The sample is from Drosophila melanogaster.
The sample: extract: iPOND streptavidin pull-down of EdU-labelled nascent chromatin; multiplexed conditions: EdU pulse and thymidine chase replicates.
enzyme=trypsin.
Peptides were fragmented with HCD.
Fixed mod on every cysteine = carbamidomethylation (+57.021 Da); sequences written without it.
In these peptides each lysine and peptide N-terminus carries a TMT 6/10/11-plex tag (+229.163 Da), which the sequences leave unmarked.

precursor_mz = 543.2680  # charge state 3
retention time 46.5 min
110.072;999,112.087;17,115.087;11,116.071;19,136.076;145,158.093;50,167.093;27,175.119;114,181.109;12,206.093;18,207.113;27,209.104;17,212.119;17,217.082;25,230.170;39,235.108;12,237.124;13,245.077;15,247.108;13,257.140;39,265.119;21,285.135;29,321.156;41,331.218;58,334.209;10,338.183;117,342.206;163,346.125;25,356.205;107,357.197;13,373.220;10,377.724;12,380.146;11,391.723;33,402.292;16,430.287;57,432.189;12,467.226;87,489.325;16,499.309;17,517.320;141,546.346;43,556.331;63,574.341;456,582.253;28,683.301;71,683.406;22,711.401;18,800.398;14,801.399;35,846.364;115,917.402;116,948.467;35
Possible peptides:
* TVSGHAYTDEYR (high)
Calculated mass: 1626.7841 Da
Cleavages seen: 11 of 11
Taxon: Drosophila melanogaster
Order taken from the database: none
Identified fragments: 110.072 [Imm-H]; 574.341 [b4]; 136.076 [Imm-Y]; 517.320 [b3]; 338.183 [y2]; 917.402 [y7]; 846.364 [y6]; 175.119 [y1]; 356.205 [b5++]; 467.226 [y3]; 683.301 [y5]; 556.331 [b4-H2O]; 331.218 [b1]; 430.287 [b2]; 158.093 [y1-NH3]; 546.346 [a4]; 321.156 [y2-NH3]; 230.170 [intact tag]; 391.723 [b6++]; 582.253 [y4]; 207.113 [AY-CO internal]; 346.125 [TDE internal]; 217.082 [TD internal]; 683.406 [a5]; 265.119 [YT internal]; 711.401 [b5]; 499.309 [b3-H2O]; 209.104 [HA internal]; 112.087 [Imm-R-NH3]; 402.292 [a2]; 489.325 [a3]; 245.077 [DE internal]; 237.124 [YT-CO internal]; 247.108 [YT-H2O internal]; 181.109 [HA-CO internal]; 235.108 [AY internal]; 380.146 [YTD internal]